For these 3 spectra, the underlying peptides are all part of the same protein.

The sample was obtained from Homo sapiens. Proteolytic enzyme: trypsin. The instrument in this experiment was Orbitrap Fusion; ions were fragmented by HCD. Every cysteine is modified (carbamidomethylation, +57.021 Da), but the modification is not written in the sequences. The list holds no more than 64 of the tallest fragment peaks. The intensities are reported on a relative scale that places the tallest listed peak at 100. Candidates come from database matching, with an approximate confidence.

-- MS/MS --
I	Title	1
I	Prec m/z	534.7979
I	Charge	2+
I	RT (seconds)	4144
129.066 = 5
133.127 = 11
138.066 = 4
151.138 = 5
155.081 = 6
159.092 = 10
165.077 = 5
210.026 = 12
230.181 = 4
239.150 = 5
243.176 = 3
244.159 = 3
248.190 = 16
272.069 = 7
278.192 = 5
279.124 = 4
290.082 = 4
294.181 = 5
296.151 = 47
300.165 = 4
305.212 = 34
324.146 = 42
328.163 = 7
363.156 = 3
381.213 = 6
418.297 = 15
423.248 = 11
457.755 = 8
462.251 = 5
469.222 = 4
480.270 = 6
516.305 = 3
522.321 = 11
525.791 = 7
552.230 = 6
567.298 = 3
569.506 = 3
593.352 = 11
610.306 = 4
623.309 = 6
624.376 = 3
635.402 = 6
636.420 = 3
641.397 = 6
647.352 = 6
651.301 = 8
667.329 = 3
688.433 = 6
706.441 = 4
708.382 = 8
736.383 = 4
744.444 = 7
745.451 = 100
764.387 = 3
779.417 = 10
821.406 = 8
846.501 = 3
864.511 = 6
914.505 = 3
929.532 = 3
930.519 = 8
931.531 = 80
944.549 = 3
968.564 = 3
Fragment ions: [(151.14, "y1 +K[+4.0251]"), (248.19, "y2 +P"), (305.21, "y3 +G"), (418.30, "y4 +L"), (688.43, "y7 +GNV"), (745.45, "y8 +G"), (931.53, "y9 +W"), (324.15, "b2 +HW"), (552.23, "b5 +GGN"), (651.30, "b6 +V"), (764.39, "b7 +L"), (821.41, "b8 +G"), (133.13, "y1-H2O"), (230.18, "y2-H2O"), (914.51, "y9-NH3"), (457.76, "y9-NH3 2+"), (363.16, "b3-H2O"), (296.15, "a2"), (623.31, "a6"), (525.79, "precursor-H2O 2+"), (155.08, "internal-GP"), (328.16, "internal-GGNV"), (159.09, "imm(W)")]
Matches: {"HWGGNVLGPK[+4.0251]": "confident"}

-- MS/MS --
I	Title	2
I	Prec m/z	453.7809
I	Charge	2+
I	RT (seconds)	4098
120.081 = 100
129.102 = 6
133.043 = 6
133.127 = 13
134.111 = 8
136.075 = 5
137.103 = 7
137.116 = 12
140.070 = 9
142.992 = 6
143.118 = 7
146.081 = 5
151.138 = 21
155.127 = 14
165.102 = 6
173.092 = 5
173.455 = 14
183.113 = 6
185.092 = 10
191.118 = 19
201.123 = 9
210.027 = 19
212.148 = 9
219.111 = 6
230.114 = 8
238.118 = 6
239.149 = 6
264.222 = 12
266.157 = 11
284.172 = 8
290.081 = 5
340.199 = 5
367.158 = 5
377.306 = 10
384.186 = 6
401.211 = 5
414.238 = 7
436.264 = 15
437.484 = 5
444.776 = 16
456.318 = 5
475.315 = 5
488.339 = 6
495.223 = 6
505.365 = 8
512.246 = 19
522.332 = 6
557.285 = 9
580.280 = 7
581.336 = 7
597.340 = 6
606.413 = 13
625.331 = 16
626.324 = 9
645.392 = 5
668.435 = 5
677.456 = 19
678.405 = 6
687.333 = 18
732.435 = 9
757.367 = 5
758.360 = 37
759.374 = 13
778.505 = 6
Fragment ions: [(151.14, "y1 +K[+4.0251]"), (264.22, "y2 +L"), (377.31, "y3 +L"), (505.37, "y4 +Q"), (606.41, "y5 +T"), (677.46, "y6 +A"), (778.51, "y7 +T"), (230.11, "b2 +QT"), (133.13, "y1-H2O"), (134.11, "y1-NH3"), (488.34, "y4-NH3"), (384.19, "b4-H2O"), (512.25, "b5-H2O"), (625.33, "b6-H2O"), (444.78, "precursor-H2O 2+"), (414.24, "internal-ATQL")]
Matches: {"QTATQLLK[+4.0251]": "confident"}

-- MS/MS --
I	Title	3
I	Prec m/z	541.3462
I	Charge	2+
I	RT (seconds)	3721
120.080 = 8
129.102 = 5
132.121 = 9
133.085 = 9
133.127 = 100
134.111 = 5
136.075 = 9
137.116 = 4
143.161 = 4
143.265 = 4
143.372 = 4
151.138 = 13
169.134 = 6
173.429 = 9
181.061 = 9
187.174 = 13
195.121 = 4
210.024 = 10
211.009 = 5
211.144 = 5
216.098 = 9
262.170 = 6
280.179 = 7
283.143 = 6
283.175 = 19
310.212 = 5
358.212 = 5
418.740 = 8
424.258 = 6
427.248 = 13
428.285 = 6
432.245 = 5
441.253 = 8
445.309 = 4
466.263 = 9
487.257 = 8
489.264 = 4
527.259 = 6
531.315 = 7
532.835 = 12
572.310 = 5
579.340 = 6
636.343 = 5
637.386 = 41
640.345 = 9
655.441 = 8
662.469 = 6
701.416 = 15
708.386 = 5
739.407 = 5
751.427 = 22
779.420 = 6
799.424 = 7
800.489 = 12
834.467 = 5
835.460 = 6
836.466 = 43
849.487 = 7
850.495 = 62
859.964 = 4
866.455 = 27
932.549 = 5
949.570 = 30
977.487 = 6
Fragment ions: [(151.14, "y1 +K[+4.0251]"), (280.18, "y2 +E"), (427.25, "y3 +F"), (637.39, "y5 +PL"), (751.43, "y6 +N"), (850.50, "y7 +V"), (949.57, "y8 +V"), (445.31, "b4"), (655.44, "b6 +PL"), (133.13, "y1-H2O"), (134.11, "y1-NH3"), (262.17, "y2-H2O"), (428.29, "b4-NH3"), (532.84, "precursor-NH3 2+"), (358.21, "internal-PLF"), (487.26, "internal-PLFE"), (120.08, "imm(F)")]
Matches: {"K[+4.0251]VVNPLFEK[+4.0251]": "confident"}

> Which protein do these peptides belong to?
Large ribosomal subunit protein eL8 (RPL7A, P62424).

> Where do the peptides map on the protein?
KVVNPLFEK (26-34), QTATQLLK (90-97), HWGGNVLGPK (236-245).

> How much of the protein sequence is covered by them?
10% (27 of 266 residues).